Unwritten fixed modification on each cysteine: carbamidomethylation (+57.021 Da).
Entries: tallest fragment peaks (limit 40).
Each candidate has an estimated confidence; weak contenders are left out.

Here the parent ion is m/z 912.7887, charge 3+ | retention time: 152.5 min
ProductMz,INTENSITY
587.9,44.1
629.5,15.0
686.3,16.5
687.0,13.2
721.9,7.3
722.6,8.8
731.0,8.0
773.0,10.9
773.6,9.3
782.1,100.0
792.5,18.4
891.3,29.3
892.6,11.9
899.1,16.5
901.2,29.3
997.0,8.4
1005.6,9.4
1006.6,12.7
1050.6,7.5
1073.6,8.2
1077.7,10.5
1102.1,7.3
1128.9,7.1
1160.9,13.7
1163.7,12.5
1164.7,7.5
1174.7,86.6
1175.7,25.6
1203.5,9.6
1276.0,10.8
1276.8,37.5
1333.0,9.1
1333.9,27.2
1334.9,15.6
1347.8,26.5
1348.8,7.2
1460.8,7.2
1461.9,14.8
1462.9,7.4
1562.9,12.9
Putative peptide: (carb)-ELLNTLADHLLANTPADVEEAMGQK [favoured, 70%]
Measured neutral mass: 2735.344 Da
Assigned peaks:
587.9	y11(2+)
629.5	y12-H2O(2+)
721.9	y14-H2O(2+)
722.6	b13-H2O(2+) or y14-NH3(2+)
731.0	y14(2+)
773.0	b14-H2O(2+)
782.1	b14(2+)
792.5	y7
1005.6	y19(2+)
1006.6	y9
1050.6	b9
1077.7	y10
1102.1	b20(2+)
1128.9	b21-H2O(2+)
1160.9	y22-H2O(2+)
1163.7	b10
1164.7	b10 isotope
1174.7	y11
1175.7	y11 isotope
1203.5	b22(2+)
1276.8	b11
1347.8	b12
1348.8	b12 isotope
1460.8	y14
1461.9	b13
1462.9	b13 isotope
1562.9	b14

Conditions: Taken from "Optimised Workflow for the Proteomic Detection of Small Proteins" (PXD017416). The sample was sourced from Bacillus subtilis subsp. subtilis str. 168. Recorded for this sample: strain: 168 trp+; material: cells; extract: Lys-C digest; method: LTQ Orbitrap Elite, CID. Ion dissociation was performed by CID. MS2 resolution: low (0.5 m/z tolerance).